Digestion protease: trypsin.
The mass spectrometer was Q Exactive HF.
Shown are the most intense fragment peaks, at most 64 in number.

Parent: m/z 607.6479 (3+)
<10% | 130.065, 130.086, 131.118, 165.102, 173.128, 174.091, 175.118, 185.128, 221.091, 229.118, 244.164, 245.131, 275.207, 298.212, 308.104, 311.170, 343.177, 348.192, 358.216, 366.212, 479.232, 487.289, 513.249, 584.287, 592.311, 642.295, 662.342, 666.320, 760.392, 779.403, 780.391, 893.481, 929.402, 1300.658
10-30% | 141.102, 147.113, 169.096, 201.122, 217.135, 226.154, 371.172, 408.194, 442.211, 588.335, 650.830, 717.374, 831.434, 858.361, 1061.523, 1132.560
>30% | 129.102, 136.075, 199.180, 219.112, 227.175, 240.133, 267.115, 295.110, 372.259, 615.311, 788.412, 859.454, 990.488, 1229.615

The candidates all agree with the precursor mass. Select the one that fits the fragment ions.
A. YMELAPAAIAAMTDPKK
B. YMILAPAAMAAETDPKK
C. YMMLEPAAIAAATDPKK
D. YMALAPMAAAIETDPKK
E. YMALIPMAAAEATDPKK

Choice B (YMILAPAAMAAETDPKK). Series b and y, matched ions: 6 for A, 19 for B, 6 for C, 8 for D and 13 for E.

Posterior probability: 99%
Annotation: 147.113: y1, 275.207: y2, 372.259: y3, 487.289: y4, 588.335: y5, 717.374: y6, 788.412: y7, 859.454: y8, 990.488: y9, 1061.523: y10, 1132.560: y11, 1229.615: y12, 615.311: y12++, 1300.658: y13, 650.830: y13++, 295.110: b2, 408.194: b3, 592.311: b5, 831.434: b8, 129.102: y1-H2O, 130.086: y1-NH3, 267.115: a2, 141.102: int(AP-CO), 169.096: int(AP), 185.128: int(LA), 199.180: int(IL-CO), 217.135: int(MI-CO), 226.154: int(PK), 227.175: int(IL), 240.133: int(APA), 245.131: int(MI), 298.212: int(ILA), 311.170: int(APAA), 358.216: int(MIL), 371.172: int(PAAM), 442.211: int(PAAMA), 513.249: int(PAAMAA), 136.075: immonium Y